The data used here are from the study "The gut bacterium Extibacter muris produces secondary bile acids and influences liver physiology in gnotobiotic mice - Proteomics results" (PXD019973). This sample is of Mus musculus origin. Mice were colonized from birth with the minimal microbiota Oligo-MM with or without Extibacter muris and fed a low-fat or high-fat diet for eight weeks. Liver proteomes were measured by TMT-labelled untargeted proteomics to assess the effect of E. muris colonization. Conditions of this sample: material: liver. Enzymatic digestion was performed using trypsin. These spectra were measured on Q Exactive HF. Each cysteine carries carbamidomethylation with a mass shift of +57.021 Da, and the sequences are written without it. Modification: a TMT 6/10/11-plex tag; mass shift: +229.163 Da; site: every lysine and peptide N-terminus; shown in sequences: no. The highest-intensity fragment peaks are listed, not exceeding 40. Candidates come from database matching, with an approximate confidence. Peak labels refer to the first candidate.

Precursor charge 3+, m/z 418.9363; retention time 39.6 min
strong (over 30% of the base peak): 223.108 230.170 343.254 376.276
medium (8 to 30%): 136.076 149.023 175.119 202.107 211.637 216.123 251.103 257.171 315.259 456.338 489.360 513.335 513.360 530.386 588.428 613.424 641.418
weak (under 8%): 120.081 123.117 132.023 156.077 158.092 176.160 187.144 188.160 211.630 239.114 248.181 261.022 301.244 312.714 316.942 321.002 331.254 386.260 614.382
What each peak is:
  230.170 intact tag
  239.114 int TH
  257.171 y2^2
  315.259 a1
  343.254 b1
  376.276 y1
  456.338 b2
  513.335 y2
  513.360 b3
  613.424 a4
  614.382 y3
  641.418 b4
What it could be: {"ILGQTHK": 0.99}
Calculated mass: 1253.7862 Da
Precursor error: +0.7 ppm
Matched intensity: 61%
Cleavages seen: 6 of 6
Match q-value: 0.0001
From protein: Glucose-6-phosphatase catalytic subunit 1 (G6pc1, P35576)
Protein's organism: Mus musculus
Measured neutral mass: 1253.787 Da